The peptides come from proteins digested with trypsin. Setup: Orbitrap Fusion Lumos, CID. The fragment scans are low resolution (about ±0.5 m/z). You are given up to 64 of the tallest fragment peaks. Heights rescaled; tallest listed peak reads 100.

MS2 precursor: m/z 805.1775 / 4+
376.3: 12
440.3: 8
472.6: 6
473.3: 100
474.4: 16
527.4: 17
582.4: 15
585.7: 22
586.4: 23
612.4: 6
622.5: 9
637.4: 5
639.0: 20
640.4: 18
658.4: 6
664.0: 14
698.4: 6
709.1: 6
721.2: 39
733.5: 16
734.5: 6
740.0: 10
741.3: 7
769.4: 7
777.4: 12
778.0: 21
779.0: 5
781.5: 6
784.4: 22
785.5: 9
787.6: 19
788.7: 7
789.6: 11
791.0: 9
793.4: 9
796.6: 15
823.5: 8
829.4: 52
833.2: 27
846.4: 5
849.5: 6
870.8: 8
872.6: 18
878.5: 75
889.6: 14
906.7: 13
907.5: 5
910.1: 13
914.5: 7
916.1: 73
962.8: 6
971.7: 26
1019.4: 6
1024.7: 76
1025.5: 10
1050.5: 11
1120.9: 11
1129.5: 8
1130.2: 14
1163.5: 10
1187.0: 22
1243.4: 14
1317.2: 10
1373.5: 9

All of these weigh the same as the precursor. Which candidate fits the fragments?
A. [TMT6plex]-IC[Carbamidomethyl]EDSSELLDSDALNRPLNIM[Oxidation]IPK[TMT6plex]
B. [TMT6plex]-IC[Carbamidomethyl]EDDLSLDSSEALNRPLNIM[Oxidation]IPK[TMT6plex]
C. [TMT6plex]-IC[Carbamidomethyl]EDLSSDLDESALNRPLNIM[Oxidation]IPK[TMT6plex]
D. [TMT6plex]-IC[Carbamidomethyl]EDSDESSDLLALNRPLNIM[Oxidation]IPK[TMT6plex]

Option A, [TMT6plex]-IC[Carbamidomethyl]EDSSELLDSDALNRPLNIM[Oxidation]IPK[TMT6plex].

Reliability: 99%
Ions assigned:
376.3 y1
473.3 y2
474.4 y2 isotope
586.4 y3
664.0 y9++
721.2 y10++
733.5 y4
734.5 y4 isotope
740.0 b11++
833.2 b13++
846.4 y5
870.8 y13++
889.6 b14++
962.8 y15-H2O++
971.7 y15++
1024.7 b16++
1050.5 b7
1129.5 b18++
1163.5 b8
1187.0 b19++
1243.4 b20++
1373.5 b22++